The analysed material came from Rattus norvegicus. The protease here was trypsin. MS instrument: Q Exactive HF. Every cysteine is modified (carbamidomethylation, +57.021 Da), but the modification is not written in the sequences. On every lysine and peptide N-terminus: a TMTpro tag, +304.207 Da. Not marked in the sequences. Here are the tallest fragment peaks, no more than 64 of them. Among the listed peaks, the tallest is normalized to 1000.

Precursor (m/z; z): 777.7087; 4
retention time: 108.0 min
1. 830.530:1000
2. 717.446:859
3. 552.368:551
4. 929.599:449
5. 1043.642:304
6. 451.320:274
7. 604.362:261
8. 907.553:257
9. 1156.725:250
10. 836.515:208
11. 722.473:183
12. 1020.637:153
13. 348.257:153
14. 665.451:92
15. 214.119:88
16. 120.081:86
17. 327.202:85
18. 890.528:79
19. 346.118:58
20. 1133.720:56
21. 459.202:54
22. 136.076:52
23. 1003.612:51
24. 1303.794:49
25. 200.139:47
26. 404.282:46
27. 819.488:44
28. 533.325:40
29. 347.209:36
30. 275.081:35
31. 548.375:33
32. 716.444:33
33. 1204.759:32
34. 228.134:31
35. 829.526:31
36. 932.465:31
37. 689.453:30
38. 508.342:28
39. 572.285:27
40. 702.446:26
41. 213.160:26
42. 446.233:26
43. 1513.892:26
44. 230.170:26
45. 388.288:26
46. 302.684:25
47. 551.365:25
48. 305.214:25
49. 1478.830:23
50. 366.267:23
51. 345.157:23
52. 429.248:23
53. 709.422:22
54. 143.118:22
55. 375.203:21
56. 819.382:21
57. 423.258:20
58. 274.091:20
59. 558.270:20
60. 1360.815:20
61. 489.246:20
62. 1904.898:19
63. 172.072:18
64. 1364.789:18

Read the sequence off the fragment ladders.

The neutral mass is 3106.806 Da for the 4+ precursor at m/z 777.7087.

y series, read from the C-terminus, starting from water plus a proton (19.018):
y1 451.320: +432.302 = K(+304.21)
y2 552.368: +101.048 = T
y3 665.451: +113.083 = L/I
y4 722.473: +57.022 = G
y5 836.515: +114.042 = N
y6 907.553: +71.038 = A
y7 1020.637: +113.084 = L/I
y8 1133.720: +113.083 = L/I
y9 1204.759: +71.039 = A
y10 1364.789: +160.030 = C(+57.02)
y11 1478.830: +114.041 = N
How far from the last y ion to MH+? 1628.98 = a gap, not read here

The b-ion series, read from the N-terminus, with a start of 1.007 (one proton):
b1 404.282: +403.275 = V with the terminal +304.21
b2 533.325: +129.043 = E
b3 604.362: +71.037 = A
b4 717.446: +113.084 = L/I
b5 830.530: +113.084 = L/I
b6 929.599: +99.069 = V
b7 1043.642: +114.043 = N
b8 1156.725: +113.083 = L/I
b9 1303.794: +147.069 = F
b10 1360.815: +57.021 = G

b 1360.815 plus y 1478.830 differs from the neutral mass plus two protons by 269.18 = perhaps L/I + R (order unknown)

That gives VEALLVNLFG{269.18}NCALLANGLTK; these steps do not settle the rest. Leu and Ile weigh the same, so both are written L.

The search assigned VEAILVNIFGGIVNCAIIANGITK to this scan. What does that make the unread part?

GIV weighs 269.174, for the gap of 269.18.
Whole peptide: calculated 3106.807 Da, measured 3106.806.

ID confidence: high
Labelled peaks:
ion	m/z
y1	451.320
y2	552.368
y3	665.451
y4	722.473
y5	836.515
y6	907.553
y7	1020.637
y8	1133.720
y9	1204.759
y10	1364.789
y11	1478.830
b1	404.282
b2	533.325
b3	604.362
b4	717.446
b5	830.530
b6	929.599
b7	1043.642
b8	1156.725
b9	1303.794
b10	1360.815
y5-NH3	819.488
y6-NH3	890.528
y7-NH3	1003.612
b12-NH3	1513.892
a4	689.453
int(NG)	172.072
int(NI-CO)	200.139
int(LV)	213.160
int(VN)	214.119
int(NI)	228.134
int(NC)	275.081
int(LVN)	327.202
int(CAI)	345.157
int(NCA)	346.118
int(NIF)	375.203
int(NCAI)	459.202
F immonium	120.081
cleaved tag	305.214